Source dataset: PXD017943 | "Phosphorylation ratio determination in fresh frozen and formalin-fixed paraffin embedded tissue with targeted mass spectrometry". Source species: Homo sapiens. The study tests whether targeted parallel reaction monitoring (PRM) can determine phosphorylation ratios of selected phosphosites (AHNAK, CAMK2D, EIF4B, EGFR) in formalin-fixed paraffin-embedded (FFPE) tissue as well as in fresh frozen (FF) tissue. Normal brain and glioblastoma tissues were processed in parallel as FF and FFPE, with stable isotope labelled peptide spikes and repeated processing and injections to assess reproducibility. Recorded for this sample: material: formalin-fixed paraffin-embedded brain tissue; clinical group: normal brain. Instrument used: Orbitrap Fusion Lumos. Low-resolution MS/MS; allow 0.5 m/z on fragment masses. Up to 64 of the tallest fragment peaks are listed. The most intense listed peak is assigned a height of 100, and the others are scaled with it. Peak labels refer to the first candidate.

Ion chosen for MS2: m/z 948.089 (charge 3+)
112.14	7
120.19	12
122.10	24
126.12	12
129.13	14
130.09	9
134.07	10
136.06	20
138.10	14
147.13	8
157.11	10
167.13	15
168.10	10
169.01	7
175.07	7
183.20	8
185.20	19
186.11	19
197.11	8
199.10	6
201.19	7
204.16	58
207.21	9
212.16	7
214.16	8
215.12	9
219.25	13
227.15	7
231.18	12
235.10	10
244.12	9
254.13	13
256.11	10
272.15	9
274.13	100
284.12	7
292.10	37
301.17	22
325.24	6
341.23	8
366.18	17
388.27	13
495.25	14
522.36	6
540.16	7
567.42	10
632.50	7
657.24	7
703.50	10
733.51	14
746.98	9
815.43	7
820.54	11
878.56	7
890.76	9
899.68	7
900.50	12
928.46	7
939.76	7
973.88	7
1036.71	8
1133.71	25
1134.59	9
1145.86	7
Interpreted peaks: -
Interpretation: no reliable match
Neutral mass: 2841.245 Da